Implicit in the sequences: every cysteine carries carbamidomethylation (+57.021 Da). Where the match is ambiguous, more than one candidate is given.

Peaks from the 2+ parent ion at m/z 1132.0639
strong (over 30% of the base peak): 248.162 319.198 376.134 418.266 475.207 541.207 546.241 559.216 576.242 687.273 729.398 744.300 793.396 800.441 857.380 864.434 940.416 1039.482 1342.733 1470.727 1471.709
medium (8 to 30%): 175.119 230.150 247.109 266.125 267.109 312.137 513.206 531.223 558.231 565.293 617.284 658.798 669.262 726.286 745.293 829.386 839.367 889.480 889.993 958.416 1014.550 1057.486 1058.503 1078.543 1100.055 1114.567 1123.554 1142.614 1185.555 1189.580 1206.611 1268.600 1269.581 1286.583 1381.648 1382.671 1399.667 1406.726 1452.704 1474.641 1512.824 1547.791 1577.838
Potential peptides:
#1 EYEHQGITVQTIAPMM[Oxidation]VATK (prob. 75%)
#2 EYEHQGITVQTIAPM[Oxidation]MVATK (prob. 25%)
These differ only in where the modification sits.
Source protein: Very-long-chain 3-oxooacyl-coA reductase let-767 (let-767, Q09517); Protein positions: 219-238; Neutral mass: 2262.113 Da
Annotated peaks under the best match:
248.162,y2
319.198,y3
418.266,y4
565.293,y5
793.396,y7
864.434,y8
1078.543,y10
1206.611,y11
1406.726,y13
559.216,b4
687.273,b5
744.300,b6
857.380,b7
958.416,b8
1057.486,b9
1185.555,b10
1286.583,b11
1399.667,b12
1470.727,b13
230.150,y2-H2O
729.398,y7-CH4SO
1189.580,y11-NH3
1342.733,y13-CH4SO
541.207,b4-H2O
669.262,b5-H2O
726.286,b6-H2O
839.367,b7-H2O
940.416,b8-H2O
1039.482,b9-H2O
1268.600,b11-H2O
1269.581,b11-NH3
1381.648,b12-H2O
1382.671,b12-NH3
1452.704,b13-H2O
531.223,a4
829.386,a7
1100.055,precursor-CH4SO²⁺
1123.554,precursor-NH3²⁺
247.109,internal M[Oxidation]V
266.125,internal HQ
267.109,internal EH
376.134,internal PMM[Oxidation]
475.207,internal PMM[Oxidation]V
546.241,internal PMM[Oxidation]VA
558.231,internal YEHQ

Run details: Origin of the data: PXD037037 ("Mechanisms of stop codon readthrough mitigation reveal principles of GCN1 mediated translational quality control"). Species listed for the study: Caenorhabditis elegans and Homo sapiens. Protease used: trypsin. Measured on Q Exactive HF (HCD).